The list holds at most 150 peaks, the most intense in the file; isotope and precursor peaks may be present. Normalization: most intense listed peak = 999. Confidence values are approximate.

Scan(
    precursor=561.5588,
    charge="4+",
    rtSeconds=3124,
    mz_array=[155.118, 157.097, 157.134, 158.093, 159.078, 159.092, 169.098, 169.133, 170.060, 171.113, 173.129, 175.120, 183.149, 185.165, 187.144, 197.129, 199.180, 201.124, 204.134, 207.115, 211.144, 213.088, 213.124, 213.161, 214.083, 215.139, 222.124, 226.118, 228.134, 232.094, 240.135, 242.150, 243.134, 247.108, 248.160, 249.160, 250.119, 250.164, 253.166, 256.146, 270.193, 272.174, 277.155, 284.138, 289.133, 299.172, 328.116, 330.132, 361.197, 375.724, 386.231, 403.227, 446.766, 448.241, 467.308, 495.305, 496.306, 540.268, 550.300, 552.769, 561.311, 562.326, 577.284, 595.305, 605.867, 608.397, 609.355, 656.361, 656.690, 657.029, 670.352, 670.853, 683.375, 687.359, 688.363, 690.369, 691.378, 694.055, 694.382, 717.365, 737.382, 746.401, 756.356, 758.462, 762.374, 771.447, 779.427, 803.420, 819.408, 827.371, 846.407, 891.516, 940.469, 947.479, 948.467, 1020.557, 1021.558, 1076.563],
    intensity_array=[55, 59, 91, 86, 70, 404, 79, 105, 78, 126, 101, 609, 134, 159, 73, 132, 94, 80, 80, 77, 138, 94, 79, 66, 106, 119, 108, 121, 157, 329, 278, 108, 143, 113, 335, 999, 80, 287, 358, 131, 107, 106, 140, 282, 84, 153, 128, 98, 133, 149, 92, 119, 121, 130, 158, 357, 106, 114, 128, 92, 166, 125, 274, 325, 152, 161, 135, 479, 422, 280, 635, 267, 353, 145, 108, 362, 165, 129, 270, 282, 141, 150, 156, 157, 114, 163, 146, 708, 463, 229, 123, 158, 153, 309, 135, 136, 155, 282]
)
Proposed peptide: YLIRPQPWLEKEIEEATK
Certainty: 99%
Other candidates: none found
PTMs: none; Chemical formula: C104H163N25O30; Mass error: +2.8 ppm; Backbone bonds with an ion: 9 of 17; From protein: Alpha-(1,6)-fucosyltransferase (Fut8, Q9WTS2); Species: Mus musculus
Peak assignments:
249.160: a2+
656.361: y16+++
819.408: y7+
656.690: y16+++ 13C
159.092: Imm-W
690.369: y6+
495.305: int. IRPQ
248.160: y2+
250.164: a2+ 13C
1076.563: y9+
657.029: y16+++ 13C2
577.284: y5+
691.378: y6+ 13C
771.447: b6+
277.155: b2+
448.241: y4+
694.055: y17+++
496.306: int. IRPQ 13C
330.132: int. EEA
386.231: b6++

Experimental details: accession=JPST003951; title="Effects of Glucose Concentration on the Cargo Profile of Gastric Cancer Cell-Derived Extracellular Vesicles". The sample was sourced from Mus musculus. EVs isolated from conditioned media of GAN-KP cells; proteins analysed by LC-MS/MS on a Q Exactive and searched against SwissProt Mus musculus. Conditions of this sample: strain: GAN-KP gastric cancer cells; material: extracellular vesicles from conditioned medium. The proteins were cleaved with trypsin. Data were collected on Q Exactive.